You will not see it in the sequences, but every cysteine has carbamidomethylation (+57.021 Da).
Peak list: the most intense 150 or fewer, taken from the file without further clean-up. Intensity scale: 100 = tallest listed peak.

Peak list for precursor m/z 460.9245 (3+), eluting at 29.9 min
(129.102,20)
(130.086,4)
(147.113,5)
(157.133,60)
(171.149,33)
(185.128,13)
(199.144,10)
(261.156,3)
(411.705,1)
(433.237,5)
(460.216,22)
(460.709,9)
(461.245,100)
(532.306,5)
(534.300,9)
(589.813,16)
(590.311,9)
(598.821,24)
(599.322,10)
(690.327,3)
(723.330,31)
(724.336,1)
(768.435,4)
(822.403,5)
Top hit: AIENGKHVVTANK, probability 99%
PTMs: none
Calculated mass: 1379.7521 Da
Precursor error: -0.3 ppm
Matched intensity: 57%
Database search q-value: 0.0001
Taxon: Pseudomonas putida
Neutral mass: 1379.752 Da
Marked peaks: 129.102 y1-H2O, 130.086 y1-NH3, 147.113 y1, 157.133 a2, 171.149 int VV-CO, 185.128 b2, 199.144 int VV, 261.156 y2, 433.237 y4, 532.306 y5, 534.300 y10²⁺, 589.813 y11-H2O²⁺, 590.311 y11-H2O²⁺ isotope, 598.821 y11²⁺, 599.322 y11²⁺ isotope, 768.435 y7

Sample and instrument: Sample: Pseudomonas putida KT2440. Sample details: strain: PaW85 (KT2440 isogenic); material: whole cells; genotype: truA deletion; medium: M9 glucose + casamino acids; time: mid-log phase. The digest was prepared with trypsin. Spectra from LTQ Orbitrap XL.